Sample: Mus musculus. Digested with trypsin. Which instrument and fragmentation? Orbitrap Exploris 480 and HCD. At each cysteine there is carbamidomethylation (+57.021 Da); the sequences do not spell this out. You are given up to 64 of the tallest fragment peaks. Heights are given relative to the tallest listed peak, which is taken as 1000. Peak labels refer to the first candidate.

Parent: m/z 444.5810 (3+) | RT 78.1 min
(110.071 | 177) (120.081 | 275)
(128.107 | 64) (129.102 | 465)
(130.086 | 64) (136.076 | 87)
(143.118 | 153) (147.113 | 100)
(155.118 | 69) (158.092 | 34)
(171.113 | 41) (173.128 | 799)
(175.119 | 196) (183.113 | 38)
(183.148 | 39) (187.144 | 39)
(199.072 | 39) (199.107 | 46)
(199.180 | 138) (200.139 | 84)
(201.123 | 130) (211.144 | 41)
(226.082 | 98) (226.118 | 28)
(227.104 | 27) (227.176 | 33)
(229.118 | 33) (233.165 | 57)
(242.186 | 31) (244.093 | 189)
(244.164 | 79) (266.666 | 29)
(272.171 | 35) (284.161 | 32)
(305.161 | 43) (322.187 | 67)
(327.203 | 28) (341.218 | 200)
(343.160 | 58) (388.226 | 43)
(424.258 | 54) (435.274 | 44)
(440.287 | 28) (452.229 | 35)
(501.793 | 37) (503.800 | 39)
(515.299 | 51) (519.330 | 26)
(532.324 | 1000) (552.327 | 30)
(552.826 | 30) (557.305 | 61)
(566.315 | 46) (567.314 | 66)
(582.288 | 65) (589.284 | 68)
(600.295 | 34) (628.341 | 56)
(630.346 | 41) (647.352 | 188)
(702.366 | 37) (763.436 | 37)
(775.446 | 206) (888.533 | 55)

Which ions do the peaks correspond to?
- y1, 175.119
- y2, 322.187
- y3, 435.274
- y4, 532.324
- y4++, 266.666
- y5, 647.352
- y6, 775.446
- y6++, 388.226
- y7, 888.533
- y8++, 501.793
- y9++, 566.315
- b2, 201.123
- y1-NH3, 158.092
- y2-NH3, 305.161
- y4-NH3, 515.299
- y9-H2O++, 557.305
- b2-H2O, 183.113
- a2, 173.128
- internal PL-CO, 183.148
- internal PL, 211.144
- internal EN-H2O, 226.082
- internal VE, 229.118
- internal IK, 242.186
- internal EN, 244.093
- internal VEN, 343.160
- immonium F, 120.081

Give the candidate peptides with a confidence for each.
* TVENIKDPLFR	99%

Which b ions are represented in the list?
b2.